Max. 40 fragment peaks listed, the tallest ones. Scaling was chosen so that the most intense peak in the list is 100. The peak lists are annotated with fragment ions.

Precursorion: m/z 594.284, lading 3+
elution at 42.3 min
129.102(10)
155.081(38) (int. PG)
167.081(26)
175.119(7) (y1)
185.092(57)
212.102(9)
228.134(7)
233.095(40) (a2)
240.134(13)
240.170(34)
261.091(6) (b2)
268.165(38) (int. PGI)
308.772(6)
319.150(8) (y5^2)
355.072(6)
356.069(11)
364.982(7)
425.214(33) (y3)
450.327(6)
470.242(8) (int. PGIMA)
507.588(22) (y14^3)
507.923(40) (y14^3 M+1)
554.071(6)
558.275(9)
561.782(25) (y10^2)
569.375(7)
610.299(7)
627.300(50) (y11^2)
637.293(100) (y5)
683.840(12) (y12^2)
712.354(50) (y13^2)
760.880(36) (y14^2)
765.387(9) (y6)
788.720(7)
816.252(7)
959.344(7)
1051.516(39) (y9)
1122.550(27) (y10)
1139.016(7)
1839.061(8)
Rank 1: EMPGIMAGTQKPDYSR
How sure: very high
Share of listed intensity explained: 70%; Order not fixed by the main ion series: E1-M2, G8-Q10, P12-D13, Y14-S15

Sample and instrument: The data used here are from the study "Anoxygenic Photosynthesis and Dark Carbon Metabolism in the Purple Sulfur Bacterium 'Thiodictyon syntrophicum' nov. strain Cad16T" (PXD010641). Biological source: Candidatus Thiodictyon syntrophicum str. Cad16. The sample: strain: Cad16T; genome: GCA_002813775.1; material: cells from in situ dialysis bag culture; medium: autotrophic Pfennig's medium II; setting: Lake Cadagno chemocline, in situ. Proteins were digested with trypsin. Precursors were fragmented using HCD; instrument: Q Exactive.